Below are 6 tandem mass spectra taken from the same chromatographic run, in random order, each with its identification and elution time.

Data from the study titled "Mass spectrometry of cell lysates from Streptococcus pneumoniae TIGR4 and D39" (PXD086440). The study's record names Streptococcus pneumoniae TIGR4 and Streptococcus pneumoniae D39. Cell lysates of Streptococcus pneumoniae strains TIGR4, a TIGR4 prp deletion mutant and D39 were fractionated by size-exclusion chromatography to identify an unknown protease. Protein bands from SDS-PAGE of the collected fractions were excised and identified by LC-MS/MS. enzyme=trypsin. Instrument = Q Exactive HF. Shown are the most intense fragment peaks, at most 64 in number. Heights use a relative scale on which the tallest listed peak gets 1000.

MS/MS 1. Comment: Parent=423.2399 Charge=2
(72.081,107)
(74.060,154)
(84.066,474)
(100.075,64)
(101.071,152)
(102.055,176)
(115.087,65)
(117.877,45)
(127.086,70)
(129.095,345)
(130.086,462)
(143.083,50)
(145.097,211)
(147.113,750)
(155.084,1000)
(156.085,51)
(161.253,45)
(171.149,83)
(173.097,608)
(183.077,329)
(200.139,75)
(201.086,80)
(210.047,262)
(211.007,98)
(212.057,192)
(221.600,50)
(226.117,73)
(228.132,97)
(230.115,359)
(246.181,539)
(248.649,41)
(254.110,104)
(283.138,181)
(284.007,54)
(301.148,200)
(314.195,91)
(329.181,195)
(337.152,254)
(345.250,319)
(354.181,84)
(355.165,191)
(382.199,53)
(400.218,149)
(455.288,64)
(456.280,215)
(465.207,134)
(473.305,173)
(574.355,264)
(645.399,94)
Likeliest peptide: EAATQVVK - 99%
Peaks accounted for:
- 147.113: y1
- 246.181: y2
- 345.250: y3
- 473.305: y4
- 574.355: y5
- 645.399: y6
- 201.086: b2
- 130.086: y1-17
- 456.280: y4-17
- 314.195: y6-18^2+
- 183.077: b2-18
- 254.110: b3-18
- 355.165: b4-18
- 102.055: a1
- 283.138: int(ATQ-18)
- 301.148: int(ATQ)
- 329.181: int(TQV)
- 400.218: int(ATQV)
- 72.081: immonium V
- 74.060: immonium T
- 101.071: immonium Q
Eluted at 21.9 min

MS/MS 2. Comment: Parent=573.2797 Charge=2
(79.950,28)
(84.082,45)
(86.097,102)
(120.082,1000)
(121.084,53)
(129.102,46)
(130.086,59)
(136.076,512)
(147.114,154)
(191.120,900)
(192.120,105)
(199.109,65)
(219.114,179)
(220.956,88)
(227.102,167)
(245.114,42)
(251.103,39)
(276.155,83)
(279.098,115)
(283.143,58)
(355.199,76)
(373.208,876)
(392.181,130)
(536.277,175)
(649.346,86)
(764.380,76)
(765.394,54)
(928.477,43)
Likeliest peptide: AFYDLYPEK - 99%
Peaks accounted for:
- 147.114: y1
- 276.155: y2
- 373.208: y3
- 536.277: y4
- 649.346: y5
- 764.380: y6
- 219.114: b2
- 129.102: y1-18
- 130.086: y1-17
- 355.199: y3-18
- 191.120: a2
- 199.109: int(PE-28)
- 227.102: int(PE)
- 251.103: int(YD-28)
- 279.098: int(YD)
- 392.181: int(YDL)
- 84.082: immonium K-17
- 86.097: immonium L/I
- 120.082: immonium F
- 136.076: immonium Y
- 121.084: immonium F isotope
Eluted at 63.6 min

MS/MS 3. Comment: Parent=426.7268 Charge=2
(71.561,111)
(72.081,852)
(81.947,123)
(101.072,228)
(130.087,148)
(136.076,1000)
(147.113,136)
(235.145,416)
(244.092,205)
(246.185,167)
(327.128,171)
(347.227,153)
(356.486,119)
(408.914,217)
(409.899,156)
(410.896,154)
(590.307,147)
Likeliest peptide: VYNETVK - 95%
Peaks accounted for:
- 147.113: y1
- 246.185: y2
- 347.227: y3
- 590.307: y5
- 130.087: y1-17
- 235.145: a2
- 244.092: int(NE)
- 72.081: immonium V
- 136.076: immonium Y
Eluted at 21.8 min

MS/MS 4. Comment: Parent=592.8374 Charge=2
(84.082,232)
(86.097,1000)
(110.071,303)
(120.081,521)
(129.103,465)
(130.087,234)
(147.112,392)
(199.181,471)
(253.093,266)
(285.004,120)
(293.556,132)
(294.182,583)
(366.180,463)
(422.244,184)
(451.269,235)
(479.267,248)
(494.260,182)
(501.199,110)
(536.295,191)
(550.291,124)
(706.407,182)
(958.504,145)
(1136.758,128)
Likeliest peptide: IIDHLVAEFK - 99%
Peaks accounted for:
- 147.112: y1
- 294.182: y2
- 494.260: y4
- 706.407: y6
- 422.244: y7^2+
- 958.504: y8
- 536.295: y9^2+
- 479.267: b4
- 129.103: y1-18
- 130.087: y1-17
- 199.181: a2
- 451.269: a4
- 253.093: int(DH)
- 366.180: int(IDH)
- 84.082: immonium K-17
- 86.097: immonium L/I
- 110.071: immonium H
- 120.081: immonium F
Eluted at 63.6 min

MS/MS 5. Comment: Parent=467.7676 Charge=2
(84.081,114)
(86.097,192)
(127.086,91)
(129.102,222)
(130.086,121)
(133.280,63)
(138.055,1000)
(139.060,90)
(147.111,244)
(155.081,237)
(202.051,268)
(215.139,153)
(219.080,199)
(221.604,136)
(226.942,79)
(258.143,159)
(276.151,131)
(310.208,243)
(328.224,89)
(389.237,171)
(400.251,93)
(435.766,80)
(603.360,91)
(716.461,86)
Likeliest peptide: AM[Oxidation]LTLIEK - 99%
Peaks accounted for:
- 147.111: y1
- 276.151: y2
- 389.237: y3
- 603.360: y5
- 716.461: y6
- 219.080: b2
- 129.102: y1-18
- 130.086: y1-17
- 258.143: y2-18
- 155.081: b2-64
- 435.766: prec-64^2+
- 84.081: immonium K-17
- 86.097: immonium L/I
Eluted at 55.4 min

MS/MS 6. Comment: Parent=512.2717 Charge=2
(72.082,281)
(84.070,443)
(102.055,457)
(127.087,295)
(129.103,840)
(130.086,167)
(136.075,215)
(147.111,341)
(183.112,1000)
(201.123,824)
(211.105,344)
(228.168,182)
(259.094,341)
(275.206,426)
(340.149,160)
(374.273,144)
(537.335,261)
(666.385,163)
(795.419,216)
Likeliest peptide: EVEEYVKK - 99%
Peaks accounted for:
- 147.111: y1
- 275.206: y2
- 374.273: y3
- 537.335: y4
- 795.419: y6
- 129.103: y1-18
- 130.086: y1-17
- 211.105: b2-18
- 340.149: b3-18
- 102.055: a1
- 201.123: a2
- 228.168: int(VK)
- 72.082: immonium V
- 136.075: immonium Y
Eluted at 25.5 min